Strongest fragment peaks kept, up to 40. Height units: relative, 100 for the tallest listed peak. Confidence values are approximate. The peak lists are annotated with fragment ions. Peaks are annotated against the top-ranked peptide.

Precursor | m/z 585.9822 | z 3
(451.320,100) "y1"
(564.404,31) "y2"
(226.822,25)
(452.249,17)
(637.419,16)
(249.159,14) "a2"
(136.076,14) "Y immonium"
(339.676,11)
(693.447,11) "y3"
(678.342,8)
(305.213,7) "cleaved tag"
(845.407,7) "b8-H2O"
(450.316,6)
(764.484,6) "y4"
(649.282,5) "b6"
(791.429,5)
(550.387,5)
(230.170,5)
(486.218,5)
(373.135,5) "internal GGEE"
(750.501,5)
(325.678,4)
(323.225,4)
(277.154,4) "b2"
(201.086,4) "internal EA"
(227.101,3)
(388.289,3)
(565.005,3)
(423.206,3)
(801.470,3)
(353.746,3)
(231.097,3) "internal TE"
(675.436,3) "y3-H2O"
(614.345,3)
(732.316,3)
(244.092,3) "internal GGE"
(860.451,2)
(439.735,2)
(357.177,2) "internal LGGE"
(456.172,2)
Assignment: YLGGEELTEAEIK[+304.2071] (99%)
PTMs: a TMTpro tag on K13 | Molecular formula: C72[13C]7H127N15[15N]2O27 | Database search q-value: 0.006 | Observed mass: 1754.925 Da | Order taken from the database: Y1-L2, G3-E6, L7-E9

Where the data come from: The digesting enzyme was trypsin. Data were collected on Orbitrap Fusion Lumos.